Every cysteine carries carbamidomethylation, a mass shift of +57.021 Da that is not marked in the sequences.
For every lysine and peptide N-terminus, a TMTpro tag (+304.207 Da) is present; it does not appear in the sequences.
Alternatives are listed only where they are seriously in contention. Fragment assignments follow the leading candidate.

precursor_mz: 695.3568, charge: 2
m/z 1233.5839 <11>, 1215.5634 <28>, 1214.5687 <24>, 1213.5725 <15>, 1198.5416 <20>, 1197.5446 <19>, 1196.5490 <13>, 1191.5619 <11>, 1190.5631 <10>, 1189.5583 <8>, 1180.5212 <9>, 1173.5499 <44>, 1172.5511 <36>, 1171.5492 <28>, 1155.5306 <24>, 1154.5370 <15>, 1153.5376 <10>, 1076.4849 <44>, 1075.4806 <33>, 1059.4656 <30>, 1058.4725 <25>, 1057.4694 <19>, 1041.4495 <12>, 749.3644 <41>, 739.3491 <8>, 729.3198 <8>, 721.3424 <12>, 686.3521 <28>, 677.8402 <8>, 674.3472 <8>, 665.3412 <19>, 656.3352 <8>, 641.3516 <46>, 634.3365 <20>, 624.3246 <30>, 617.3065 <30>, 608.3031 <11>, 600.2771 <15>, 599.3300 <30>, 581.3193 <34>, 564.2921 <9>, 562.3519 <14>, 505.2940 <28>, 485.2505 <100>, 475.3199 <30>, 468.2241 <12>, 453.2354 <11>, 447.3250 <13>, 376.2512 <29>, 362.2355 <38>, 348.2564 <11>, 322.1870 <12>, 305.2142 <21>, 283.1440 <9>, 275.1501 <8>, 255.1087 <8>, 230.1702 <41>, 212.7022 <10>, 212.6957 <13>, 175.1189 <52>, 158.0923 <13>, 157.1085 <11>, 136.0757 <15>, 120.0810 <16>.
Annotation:
y1	175.1189
y2	322.1870
y3	485.2505
y4	641.3516
b1	376.2512
b2	505.2940
b3	634.3365
b4	749.3644
b5(2+)	453.2354
b7(2+)	608.3031
y1-H2O	157.1085
y1-NH3	158.0923
y3-NH3	468.2241
y4-NH3	624.3246
y5-NH3	739.3491
a1	348.2564
precursor-H2O(2+)	686.3521
immonium F	120.0810
immonium Y	136.0757
tag ion	305.2142
Peptide call: AEEDRYFR
Certainty: almost certain, 99%
Close rivals: -
Mods: only the fixed ones
Theoretical neutral mass: 1388.7009 Da
Precursor error: -1.3 ppm
Bonds covered: 7 of 7
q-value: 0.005
Precursor neutral mass: 1388.699 Da
Residues whose order the peaks leave open: none

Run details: Taxon: Rattus norvegicus. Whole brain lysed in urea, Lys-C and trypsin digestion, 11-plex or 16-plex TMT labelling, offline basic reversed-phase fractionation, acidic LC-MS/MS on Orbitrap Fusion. The sample was digested using trypsin. Fragment spectra were generated by HCD and measured on Orbitrap Fusion.